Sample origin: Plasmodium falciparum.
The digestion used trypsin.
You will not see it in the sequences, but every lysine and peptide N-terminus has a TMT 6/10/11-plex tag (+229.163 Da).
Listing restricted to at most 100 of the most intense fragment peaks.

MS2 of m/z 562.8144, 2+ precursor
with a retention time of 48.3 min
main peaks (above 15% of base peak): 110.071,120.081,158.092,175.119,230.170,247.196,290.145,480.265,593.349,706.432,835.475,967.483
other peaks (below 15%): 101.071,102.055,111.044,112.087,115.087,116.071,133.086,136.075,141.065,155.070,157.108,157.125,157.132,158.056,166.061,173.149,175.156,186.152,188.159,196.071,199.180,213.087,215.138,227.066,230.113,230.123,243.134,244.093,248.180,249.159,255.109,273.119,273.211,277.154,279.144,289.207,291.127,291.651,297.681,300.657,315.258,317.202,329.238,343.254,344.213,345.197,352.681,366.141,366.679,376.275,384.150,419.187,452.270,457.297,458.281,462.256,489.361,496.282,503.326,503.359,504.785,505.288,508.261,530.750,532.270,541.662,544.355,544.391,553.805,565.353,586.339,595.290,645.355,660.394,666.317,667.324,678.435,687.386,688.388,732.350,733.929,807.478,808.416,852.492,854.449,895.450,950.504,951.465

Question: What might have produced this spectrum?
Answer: SYLIEDR
Confidence in the match: 0.99

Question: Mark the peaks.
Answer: immonium E 102.055 | immonium R-NH3 112.087 | immonium Y 136.075 | y1-H2O 157.108 | y1-NH3 158.092 | y1 175.119 | IE-CO internal 215.138 | whole tag 230.170 | IE internal 243.134 | YL-CO internal 249.159 | y2-NH3 273.119 | YL internal 277.154 | a1 289.207 | y2 290.145 | b1 317.202 | y3 419.187 | a2 452.270 | b2-H2O 462.256 | b2 480.265 | y4 532.270 | precursor-H2O++ 553.805 | a3 565.353 | b3 593.349 | y5 645.355 | a4 678.435 | b4 706.432 | a5 807.478 | y6 808.416 | b5 835.475 | b6 950.504

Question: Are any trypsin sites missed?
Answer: Missed cleavages: none.

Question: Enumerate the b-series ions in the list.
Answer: b1, b2, b3, b4, b5 and b6.

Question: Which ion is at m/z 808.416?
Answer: What appears at m/z 808.416 is y6, namely the last 6 residues (YLIEDR), charge 1+.